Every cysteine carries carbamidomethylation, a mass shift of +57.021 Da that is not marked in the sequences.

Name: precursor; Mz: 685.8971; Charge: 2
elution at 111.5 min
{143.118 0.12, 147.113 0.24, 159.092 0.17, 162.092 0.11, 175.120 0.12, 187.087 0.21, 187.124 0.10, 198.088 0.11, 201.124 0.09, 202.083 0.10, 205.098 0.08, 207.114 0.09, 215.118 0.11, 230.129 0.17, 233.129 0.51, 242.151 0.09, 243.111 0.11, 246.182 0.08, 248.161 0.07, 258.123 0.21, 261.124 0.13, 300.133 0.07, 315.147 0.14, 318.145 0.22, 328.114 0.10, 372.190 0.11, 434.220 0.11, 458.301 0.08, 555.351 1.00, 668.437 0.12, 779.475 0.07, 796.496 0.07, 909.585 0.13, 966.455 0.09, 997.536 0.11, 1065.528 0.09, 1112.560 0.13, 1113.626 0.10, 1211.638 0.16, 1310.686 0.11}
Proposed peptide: AWGFIQIPPITK, 0.99
Theoretical neutral mass: 1369.7758 Da; Error: +2.8 ppm; Share of listed intensity explained: 44%; Measured neutral mass: 1369.780 Da
Labelled peaks: y1 at 147.113; imm W at 159.092; internal GF at 205.098; a2 at 230.129; internal IQ at 242.151; y2 at 248.161; b2 at 258.123; b3 at 315.147; y4 at 458.301; y5 at 555.351; y6 at 668.437; y7-NH3 at 779.475; y7 at 796.496; y8 at 909.585

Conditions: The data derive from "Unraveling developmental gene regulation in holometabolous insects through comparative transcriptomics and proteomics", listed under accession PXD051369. Source species: Bombyx mori. Experimental condition: material: whole animal; time: egg, freshly laid (white); stage: egg. The peptides come from proteins digested with trypsin. Run on Orbitrap Exploris 480, fragmented with HCD.